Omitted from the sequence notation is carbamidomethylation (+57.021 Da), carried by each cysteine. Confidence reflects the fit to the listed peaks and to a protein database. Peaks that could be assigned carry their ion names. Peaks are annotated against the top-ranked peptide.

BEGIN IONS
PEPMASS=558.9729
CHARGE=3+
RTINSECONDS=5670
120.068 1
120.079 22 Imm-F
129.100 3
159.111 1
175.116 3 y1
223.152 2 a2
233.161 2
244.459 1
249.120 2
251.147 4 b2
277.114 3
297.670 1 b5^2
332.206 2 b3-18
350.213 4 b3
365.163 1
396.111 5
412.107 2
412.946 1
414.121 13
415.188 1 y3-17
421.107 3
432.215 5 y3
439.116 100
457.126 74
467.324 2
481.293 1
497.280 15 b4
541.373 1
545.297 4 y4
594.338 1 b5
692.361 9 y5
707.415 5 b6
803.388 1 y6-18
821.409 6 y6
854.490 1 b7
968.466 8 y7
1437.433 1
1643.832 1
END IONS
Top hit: HLVFPIFEFLQER (99%)
Monoisotopic mass: 1673.8930 Da
Mass error: +2.3 ppm
Bonds covered: 10 of 12
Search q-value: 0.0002
Source protein: Eukaryotic translation initiation factor 3 subunit E (TIF3E1, Q9C5Z3)
Precursor neutral mass: 1673.897 Da
Order not shown by the fragments: H1-L2, Q11-E12

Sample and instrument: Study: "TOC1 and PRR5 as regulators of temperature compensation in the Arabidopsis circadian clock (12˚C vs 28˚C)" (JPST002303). This one is from Arabidopsis thaliana. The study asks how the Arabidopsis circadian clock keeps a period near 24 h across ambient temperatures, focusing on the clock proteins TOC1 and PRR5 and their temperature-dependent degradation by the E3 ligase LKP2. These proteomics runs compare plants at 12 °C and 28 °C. Protein digestion was performed with trypsin. Instrument used: Orbitrap Exploris 480. Fragmentation used: HCD.